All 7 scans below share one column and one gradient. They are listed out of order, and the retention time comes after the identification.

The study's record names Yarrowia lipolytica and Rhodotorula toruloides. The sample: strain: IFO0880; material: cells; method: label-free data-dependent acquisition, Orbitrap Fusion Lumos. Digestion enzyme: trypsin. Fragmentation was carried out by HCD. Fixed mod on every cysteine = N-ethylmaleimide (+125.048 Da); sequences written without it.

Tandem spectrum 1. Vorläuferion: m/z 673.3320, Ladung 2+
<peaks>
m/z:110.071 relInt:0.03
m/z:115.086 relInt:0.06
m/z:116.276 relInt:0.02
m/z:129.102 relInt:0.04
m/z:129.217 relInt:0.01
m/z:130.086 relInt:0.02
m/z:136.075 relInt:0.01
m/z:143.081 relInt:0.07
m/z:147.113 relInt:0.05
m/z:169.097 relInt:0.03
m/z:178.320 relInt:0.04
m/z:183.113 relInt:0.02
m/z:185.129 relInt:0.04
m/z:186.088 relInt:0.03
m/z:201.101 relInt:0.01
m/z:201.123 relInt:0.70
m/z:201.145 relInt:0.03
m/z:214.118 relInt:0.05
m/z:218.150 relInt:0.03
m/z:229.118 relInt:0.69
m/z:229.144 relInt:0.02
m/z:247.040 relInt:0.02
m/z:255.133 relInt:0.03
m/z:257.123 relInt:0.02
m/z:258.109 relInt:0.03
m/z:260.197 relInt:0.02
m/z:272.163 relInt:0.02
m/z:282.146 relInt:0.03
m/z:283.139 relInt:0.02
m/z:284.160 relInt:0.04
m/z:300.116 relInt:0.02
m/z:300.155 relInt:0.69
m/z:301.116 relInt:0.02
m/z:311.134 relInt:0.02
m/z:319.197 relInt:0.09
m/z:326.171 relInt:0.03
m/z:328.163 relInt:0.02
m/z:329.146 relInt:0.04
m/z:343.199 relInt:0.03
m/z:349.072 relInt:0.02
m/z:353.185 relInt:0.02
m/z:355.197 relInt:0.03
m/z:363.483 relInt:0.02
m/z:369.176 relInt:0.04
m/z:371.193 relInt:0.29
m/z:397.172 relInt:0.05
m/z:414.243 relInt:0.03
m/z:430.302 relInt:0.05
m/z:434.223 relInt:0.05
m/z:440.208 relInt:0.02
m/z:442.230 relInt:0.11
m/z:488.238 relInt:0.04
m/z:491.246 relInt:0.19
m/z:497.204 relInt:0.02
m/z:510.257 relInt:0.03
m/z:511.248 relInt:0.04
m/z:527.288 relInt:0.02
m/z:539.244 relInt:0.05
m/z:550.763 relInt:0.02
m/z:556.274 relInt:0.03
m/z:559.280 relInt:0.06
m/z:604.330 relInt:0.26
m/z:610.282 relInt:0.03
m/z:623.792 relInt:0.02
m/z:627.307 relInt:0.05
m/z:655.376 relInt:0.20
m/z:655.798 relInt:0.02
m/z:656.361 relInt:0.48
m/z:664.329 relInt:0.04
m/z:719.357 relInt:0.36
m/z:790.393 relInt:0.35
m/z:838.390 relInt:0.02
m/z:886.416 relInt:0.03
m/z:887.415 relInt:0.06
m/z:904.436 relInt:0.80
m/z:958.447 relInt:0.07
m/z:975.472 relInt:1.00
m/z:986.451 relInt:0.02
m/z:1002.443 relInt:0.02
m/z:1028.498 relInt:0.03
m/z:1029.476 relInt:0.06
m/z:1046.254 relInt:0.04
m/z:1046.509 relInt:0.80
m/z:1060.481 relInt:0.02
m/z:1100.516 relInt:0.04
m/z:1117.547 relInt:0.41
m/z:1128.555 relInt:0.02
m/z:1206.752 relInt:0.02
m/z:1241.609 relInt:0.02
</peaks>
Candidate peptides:
  DLAAANADLGDTAK (near certain, 99%)
Fragment ions:
147.11 → y1
218.15 → y2
319.20 → y3
434.22 → y4
491.25 → y5
604.33 → y6
719.36 → y7
790.39 → y8
904.44 → y9
975.47 → y10
488.24 → y10^2
1046.51 → y11
1117.55 → y12
559.28 → y12^2
229.12 → b2
300.16 → b3
371.19 → b4
442.23 → b5
556.27 → b6
627.31 → b7
129.10 → y1-H2O
130.09 → y1-NH3
887.42 → y9-NH3
958.45 → y10-NH3
1028.50 → y11-H2O
1029.48 → y11-NH3
1100.52 → y12-NH3
550.76 → y12-NH3^2
282.15 → b3-H2O
353.19 → b4-H2O
539.24 → b6-NH3
610.28 → b7-NH3
838.39 → b9-NH3
201.12 → a2
272.16 → a3
343.20 → a4
664.33 → precursor-H2O^2
115.09 → internal-AA-CO
143.08 → internal-AA
185.13 → internal-LA
186.09 → internal-AN
214.12 → internal-AAA
257.12 → internal-AAN
301.12 → internal-NAD
328.16 → internal-AAAN
Eluted at 41.6 min

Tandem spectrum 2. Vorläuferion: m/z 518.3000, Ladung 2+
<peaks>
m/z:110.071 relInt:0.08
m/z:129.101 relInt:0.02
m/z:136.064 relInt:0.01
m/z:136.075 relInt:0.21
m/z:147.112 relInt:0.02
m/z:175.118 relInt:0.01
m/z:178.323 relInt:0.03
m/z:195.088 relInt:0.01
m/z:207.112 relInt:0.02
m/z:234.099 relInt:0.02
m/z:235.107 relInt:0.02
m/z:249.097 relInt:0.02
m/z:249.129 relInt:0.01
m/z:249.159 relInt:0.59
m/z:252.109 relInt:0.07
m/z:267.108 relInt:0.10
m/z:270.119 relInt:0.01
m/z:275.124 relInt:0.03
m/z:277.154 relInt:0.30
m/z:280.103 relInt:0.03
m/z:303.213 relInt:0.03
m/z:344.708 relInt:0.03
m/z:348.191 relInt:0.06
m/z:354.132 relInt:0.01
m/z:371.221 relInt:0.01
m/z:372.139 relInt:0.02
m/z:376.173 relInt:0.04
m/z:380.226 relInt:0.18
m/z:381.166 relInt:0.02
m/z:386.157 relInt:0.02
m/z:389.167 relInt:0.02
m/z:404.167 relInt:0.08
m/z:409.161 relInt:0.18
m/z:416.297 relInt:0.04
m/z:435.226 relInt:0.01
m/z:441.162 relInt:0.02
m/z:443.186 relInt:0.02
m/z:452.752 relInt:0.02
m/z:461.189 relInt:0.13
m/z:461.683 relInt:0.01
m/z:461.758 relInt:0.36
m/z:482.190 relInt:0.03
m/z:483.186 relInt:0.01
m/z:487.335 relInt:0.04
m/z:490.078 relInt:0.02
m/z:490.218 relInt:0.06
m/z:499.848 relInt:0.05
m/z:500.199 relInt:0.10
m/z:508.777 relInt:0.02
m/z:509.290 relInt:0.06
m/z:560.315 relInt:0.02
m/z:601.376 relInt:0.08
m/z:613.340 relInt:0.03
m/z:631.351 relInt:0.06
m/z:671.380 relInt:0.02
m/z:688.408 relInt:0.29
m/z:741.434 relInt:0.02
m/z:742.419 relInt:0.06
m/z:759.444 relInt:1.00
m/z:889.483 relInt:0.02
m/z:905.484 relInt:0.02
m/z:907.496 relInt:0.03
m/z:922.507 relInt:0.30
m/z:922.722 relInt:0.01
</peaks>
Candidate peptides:
  IYASNAIRK (near certain, 99%)
Fragment ions:
147.11 → y1
303.21 → y2
416.30 → y3
487.34 → y4
601.38 → y5
688.41 → y6
344.71 → y6^2
759.44 → y7
380.23 → y7^2
922.51 → y8
461.76 → y8^2
277.15 → b2
348.19 → b3
435.23 → b4
889.48 → b8
129.10 → y1-H2O
671.38 → y6-NH3
741.43 → y7-H2O
742.42 → y7-NH3
371.22 → y7-H2O^2
905.48 → y8-NH3
452.75 → y8-H2O^2
249.16 → a2
509.29 → precursor-H2O^2
207.11 → internal-YA-CO
235.11 → internal-YA
136.08 → imm(Y)
Eluted at 20.4 min

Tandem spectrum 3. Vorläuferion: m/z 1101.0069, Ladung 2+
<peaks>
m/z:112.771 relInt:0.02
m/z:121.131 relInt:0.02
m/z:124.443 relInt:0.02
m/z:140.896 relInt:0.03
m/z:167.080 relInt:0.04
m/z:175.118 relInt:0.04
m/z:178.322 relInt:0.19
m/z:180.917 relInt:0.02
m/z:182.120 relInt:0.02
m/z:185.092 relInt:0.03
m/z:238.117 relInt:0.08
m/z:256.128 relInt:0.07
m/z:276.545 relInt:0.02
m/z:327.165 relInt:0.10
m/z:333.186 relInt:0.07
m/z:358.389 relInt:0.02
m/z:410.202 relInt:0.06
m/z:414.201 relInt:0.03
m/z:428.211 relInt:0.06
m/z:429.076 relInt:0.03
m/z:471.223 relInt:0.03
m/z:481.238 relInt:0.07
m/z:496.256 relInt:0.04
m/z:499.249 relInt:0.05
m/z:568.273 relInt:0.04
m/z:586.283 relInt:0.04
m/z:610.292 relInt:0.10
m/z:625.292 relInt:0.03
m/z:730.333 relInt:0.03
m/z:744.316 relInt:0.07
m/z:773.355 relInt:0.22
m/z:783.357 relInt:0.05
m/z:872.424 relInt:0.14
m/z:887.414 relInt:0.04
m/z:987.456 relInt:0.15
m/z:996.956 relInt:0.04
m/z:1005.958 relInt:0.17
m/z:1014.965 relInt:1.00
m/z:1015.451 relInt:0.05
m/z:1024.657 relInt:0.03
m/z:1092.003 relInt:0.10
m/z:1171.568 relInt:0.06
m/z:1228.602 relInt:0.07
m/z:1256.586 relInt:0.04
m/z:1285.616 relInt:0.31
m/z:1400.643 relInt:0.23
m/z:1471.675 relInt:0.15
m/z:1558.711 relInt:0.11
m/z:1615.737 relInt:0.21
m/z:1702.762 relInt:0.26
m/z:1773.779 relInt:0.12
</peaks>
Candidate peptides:
  ATPSAASGSADGGALDVYNYSAR (near certain, 99%)
Fragment ions:
175.12 → y1
333.19 → y3
496.26 → y4
610.29 → y5
773.36 → y6
872.42 → y7
987.46 → y8
1171.57 → y10
1228.60 → y11
1285.62 → y12
1400.64 → y13
1471.68 → y14
1558.71 → y15
1615.74 → y16
1702.76 → y17
1773.78 → y18
887.41 → y18^2
1014.97 → y21^2
428.21 → b5
499.25 → b6
586.28 → b7
730.33 → b9
1005.96 → y21-H2O^2
410.20 → b5-H2O
481.24 → b6-H2O
568.27 → b7-H2O
625.29 → b8-H2O
783.36 → b10-H2O
1092.00 → precursor-H2O^2
167.08 → internal-PS-H2O
185.09 → internal-PS
238.12 → internal-PSA-H2O
256.13 → internal-PSA
327.17 → internal-PSAA
414.20 → internal-PSAAS
Eluted at 52.7 min

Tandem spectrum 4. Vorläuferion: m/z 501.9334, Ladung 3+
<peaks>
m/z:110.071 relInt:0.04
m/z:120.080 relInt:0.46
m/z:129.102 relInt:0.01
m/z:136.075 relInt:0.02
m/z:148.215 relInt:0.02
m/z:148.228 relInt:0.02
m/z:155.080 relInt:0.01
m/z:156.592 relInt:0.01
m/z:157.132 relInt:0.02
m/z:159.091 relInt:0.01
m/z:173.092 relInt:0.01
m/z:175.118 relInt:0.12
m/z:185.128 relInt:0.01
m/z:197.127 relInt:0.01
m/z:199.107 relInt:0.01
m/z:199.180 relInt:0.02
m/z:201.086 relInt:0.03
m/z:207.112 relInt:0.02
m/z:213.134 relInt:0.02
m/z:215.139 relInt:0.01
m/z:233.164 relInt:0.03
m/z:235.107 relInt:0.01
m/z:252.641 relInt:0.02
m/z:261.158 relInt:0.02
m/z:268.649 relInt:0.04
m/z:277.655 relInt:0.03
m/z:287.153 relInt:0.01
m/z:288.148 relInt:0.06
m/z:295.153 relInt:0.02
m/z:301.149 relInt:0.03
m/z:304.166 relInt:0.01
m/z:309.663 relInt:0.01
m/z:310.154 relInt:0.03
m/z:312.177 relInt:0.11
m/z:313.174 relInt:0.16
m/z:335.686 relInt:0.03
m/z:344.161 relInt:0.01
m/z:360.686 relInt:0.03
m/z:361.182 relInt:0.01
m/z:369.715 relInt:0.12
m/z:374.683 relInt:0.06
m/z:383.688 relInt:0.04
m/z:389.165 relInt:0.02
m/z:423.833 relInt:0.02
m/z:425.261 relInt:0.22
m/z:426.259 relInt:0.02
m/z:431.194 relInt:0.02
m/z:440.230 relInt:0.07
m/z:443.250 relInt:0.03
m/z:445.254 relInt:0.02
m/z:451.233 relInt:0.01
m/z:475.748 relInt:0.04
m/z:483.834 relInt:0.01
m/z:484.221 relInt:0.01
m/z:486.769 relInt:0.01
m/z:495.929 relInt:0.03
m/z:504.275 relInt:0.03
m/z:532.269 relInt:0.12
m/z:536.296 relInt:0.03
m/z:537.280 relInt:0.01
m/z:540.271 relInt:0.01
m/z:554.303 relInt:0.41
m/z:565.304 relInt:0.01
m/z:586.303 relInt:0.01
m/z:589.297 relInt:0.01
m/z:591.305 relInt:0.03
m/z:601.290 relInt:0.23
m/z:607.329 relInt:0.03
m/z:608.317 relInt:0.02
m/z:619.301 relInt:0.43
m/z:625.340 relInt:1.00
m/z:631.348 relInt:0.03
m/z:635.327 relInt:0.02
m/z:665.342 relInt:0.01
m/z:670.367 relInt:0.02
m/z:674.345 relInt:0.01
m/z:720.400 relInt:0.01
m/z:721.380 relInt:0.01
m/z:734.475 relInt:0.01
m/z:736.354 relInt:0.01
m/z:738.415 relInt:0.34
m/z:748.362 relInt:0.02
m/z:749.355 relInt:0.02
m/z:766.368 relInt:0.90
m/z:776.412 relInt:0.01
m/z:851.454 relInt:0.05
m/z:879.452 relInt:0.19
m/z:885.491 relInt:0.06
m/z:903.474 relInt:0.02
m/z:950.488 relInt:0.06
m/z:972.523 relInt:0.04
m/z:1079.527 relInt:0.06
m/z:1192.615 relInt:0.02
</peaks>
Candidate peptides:
  RMPFSFLAELHR (near certain, 99%)
Fragment ions:
175.12 → y1
312.18 → y2
156.59 → y2^2
425.26 → y3
213.13 → y3^2
554.30 → y4
277.66 → y4^2
625.34 → y5
313.17 → y5^2
369.72 → y6^2
885.49 → y7
443.25 → y7^2
972.52 → y8
486.77 → y8^2
674.35 → y11^2
288.15 → b2
532.27 → b4
619.30 → b5
310.15 → b5^2
766.37 → b6
383.69 → b6^2
879.45 → b7
440.23 → b7^2
950.49 → b8
475.75 → b8^2
1079.53 → b9
540.27 → b9^2
1192.62 → b10
665.34 → b11^2
295.15 → y2-NH3
536.30 → y4-H2O
537.28 → y4-NH3
268.65 → y4-H2O^2
607.33 → y5-H2O
608.32 → y5-NH3
304.17 → y5-H2O^2
601.29 → b5-H2O
301.15 → b5-H2O^2
748.36 → b6-H2O
374.68 → b6-H2O^2
504.28 → a4
591.31 → a5
851.45 → a7
495.93 → precursor-H2O^3
157.13 → internal-LA-CO
173.09 → internal-AE-CO
185.13 → internal-LA
201.09 → internal-AE
207.11 → internal-FS-CO
233.16 → internal-FL-CO
235.11 → internal-FS
261.16 → internal-FL
110.07 → imm(H)
120.08 → imm(F)
Eluted at 69.9 min

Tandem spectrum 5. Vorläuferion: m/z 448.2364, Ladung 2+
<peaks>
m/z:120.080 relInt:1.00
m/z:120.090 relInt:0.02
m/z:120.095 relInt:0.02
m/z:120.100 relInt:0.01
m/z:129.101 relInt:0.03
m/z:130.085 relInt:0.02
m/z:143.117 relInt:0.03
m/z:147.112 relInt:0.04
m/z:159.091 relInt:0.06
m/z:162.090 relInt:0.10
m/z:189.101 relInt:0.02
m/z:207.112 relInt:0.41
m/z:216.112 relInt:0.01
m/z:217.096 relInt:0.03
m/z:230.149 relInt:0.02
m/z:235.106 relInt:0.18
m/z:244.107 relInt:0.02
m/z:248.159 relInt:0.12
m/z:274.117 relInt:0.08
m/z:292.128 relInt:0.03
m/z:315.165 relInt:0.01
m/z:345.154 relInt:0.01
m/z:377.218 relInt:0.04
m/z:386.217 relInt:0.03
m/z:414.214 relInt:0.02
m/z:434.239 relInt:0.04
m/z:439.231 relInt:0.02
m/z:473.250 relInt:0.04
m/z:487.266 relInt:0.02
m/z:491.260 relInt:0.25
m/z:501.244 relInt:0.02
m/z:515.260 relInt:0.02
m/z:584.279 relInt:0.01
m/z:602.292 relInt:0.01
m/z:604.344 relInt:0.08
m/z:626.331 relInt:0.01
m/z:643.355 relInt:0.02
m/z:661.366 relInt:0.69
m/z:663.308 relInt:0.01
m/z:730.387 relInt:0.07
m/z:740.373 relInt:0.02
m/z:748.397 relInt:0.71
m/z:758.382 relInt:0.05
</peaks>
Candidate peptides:
  FSGIGWTK (near certain, 99%)
Fragment ions:
147.11 → y1
248.16 → y2
434.24 → y3
491.26 → y4
604.34 → y5
661.37 → y6
748.40 → y7
235.11 → b2
292.13 → b3
129.10 → y1-H2O
130.09 → y1-NH3
230.15 → y2-H2O
473.25 → y4-H2O
643.36 → y6-H2O
730.39 → y7-H2O
217.10 → b2-H2O
274.12 → b3-H2O
207.11 → a2
439.23 → precursor-H2O^2
216.11 → internal-GW-CO
244.11 → internal-GW
315.17 → internal-SGIG
345.15 → internal-GWT
414.21 → internal-GIGW
120.08 → imm(F)
159.09 → imm(W)
Eluted at 49.9 min

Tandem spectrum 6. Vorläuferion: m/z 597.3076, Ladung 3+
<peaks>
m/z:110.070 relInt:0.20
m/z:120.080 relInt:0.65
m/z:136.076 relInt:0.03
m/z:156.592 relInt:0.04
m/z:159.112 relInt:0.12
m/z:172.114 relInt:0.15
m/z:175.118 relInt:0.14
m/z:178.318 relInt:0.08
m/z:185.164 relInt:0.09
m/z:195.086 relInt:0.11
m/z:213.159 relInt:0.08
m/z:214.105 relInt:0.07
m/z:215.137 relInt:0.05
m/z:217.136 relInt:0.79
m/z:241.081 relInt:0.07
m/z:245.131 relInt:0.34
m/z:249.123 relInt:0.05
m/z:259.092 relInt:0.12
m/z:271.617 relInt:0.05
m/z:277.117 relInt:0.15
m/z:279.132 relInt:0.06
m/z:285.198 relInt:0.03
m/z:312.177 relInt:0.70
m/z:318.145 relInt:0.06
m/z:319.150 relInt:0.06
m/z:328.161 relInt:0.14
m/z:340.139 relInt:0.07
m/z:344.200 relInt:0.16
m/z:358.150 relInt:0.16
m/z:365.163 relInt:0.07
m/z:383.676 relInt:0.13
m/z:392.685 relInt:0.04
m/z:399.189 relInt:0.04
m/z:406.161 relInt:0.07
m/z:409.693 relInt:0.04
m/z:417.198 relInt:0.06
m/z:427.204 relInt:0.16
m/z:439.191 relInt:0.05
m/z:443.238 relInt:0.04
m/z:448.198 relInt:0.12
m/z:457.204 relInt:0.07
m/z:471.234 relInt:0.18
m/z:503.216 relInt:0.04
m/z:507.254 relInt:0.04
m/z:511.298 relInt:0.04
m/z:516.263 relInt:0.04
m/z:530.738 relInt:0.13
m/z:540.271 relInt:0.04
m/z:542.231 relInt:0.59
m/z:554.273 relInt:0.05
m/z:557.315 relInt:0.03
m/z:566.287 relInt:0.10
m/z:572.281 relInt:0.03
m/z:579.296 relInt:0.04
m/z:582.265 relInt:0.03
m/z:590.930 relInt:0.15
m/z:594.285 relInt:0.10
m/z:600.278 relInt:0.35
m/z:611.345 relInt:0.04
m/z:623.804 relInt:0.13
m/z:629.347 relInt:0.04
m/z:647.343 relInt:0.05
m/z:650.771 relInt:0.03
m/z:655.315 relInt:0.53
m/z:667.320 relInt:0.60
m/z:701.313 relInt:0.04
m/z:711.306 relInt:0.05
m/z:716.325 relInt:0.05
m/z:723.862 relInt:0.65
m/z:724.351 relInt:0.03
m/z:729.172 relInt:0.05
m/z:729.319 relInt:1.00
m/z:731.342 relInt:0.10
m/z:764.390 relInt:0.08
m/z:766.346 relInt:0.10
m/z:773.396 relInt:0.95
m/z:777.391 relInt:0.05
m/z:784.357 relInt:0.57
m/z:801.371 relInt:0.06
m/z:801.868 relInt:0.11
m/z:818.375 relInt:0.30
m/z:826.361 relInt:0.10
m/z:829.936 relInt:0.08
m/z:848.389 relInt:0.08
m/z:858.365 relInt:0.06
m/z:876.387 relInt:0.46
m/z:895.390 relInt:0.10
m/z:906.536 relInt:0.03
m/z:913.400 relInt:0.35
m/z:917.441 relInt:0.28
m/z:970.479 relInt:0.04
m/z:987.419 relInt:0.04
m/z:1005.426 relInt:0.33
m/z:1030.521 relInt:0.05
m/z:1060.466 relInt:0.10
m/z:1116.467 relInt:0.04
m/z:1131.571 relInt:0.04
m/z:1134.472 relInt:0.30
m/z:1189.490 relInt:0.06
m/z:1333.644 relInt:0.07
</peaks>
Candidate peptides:
  MIVLSDTIVSHSSSSAR (near certain, 99%)
Fragment ions:
175.12 → y1
507.25 → y5
594.29 → y6
731.34 → y7
818.38 → y8
409.69 → y8^2
917.44 → y9
1030.52 → y10
1131.57 → y11
566.29 → y11^2
623.80 → y12^2
1333.64 → y13
667.32 → y13^2
723.86 → y14^2
773.40 → y15^2
829.94 → y16^2
245.13 → b2
344.20 → b3
764.39 → y15-H2O^2
217.14 → a2
417.20 → internal-LSDT
110.07 → imm(H)
Probably mixed in: HGYIEEFEEIDDHR (3+, m/z 596.93): b2 195.09, y2 312.18, b3 358.15, y3 427.20, b4 471.23, y4 542.23, b5 600.28, y5 655.32, b6 729.32, y6 784.36, b7 876.39, y7 913.40, b8 1005.43, y8 1060.47, b9 1134.47
Eluted at 55.6 min

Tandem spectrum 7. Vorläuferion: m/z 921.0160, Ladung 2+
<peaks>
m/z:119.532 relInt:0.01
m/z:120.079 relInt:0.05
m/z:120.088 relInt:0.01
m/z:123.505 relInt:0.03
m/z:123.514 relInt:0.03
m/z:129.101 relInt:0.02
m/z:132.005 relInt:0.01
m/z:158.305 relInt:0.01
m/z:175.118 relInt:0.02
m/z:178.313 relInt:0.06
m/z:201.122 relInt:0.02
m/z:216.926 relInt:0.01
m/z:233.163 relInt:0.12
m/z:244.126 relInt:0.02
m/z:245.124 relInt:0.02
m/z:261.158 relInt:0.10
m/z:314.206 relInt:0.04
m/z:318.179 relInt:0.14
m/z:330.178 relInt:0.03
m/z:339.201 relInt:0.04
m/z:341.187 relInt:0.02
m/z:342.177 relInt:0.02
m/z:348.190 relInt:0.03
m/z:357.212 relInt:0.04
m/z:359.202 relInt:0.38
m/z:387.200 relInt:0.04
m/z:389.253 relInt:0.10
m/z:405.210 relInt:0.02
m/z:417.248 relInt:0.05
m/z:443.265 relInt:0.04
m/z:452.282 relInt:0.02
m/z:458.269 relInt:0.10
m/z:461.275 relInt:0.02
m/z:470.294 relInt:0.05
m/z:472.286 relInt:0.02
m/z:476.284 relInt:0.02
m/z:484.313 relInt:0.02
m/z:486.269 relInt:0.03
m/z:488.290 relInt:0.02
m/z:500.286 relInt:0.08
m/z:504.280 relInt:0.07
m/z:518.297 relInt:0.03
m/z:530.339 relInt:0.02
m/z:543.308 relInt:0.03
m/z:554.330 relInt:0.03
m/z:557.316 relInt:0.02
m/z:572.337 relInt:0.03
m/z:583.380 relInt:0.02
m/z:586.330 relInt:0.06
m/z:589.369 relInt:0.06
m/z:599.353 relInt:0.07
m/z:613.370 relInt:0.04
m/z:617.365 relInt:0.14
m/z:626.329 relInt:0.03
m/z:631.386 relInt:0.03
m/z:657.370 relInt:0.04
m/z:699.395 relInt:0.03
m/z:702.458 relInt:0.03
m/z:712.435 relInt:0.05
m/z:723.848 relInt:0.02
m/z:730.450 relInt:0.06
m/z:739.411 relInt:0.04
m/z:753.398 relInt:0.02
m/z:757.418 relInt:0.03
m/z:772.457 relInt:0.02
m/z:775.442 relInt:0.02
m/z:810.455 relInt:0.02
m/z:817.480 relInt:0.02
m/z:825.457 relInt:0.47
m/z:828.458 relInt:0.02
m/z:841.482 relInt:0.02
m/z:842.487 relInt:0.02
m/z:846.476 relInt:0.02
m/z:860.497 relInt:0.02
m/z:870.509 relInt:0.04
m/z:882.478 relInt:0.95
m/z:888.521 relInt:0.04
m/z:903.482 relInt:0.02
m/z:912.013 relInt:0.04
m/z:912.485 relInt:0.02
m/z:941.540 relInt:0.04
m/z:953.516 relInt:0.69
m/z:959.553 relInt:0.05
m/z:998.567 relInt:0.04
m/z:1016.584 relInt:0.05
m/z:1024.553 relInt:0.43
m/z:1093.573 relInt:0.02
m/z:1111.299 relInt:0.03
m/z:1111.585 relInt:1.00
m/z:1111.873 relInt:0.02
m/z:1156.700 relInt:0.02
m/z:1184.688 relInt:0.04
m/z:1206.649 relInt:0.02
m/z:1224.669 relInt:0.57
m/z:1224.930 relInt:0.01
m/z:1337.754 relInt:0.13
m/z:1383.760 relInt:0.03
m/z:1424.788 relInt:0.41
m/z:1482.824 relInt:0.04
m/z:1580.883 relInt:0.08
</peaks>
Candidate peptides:
  FIGVSLLSAAGPAAQVPSR (near certain, 99%)
Fragment ions:
175.12 → y1
359.20 → y3
458.27 → y4
586.33 → y5
657.37 → y6
825.46 → y8
882.48 → y9
953.52 → y10
1024.55 → y11
1111.59 → y12
1224.67 → y13
1337.75 → y14
1424.79 → y15
1580.88 → y17
261.16 → b2
318.18 → b3
417.25 → b4
504.28 → b5
617.37 → b6
730.45 → b7
817.48 → b8
888.52 → b9
959.55 → b10
1016.58 → b11
1383.76 → b15
1482.82 → b16
245.12 → y2-NH3
341.19 → y3-H2O
342.18 → y3-NH3
1093.57 → y12-H2O
1206.65 → y13-H2O
486.27 → b5-H2O
599.35 → b6-H2O
712.44 → b7-H2O
870.51 → b9-H2O
941.54 → b10-H2O
998.57 → b11-H2O
233.16 → a2
389.25 → a4
476.28 → a5
589.37 → a6
702.46 → a7
912.01 → precursor-H2O^2
201.12 → internal-SL
314.21 → internal-SLL
357.21 → internal-IGVS
120.08 → imm(F)
Eluted at 80.8 min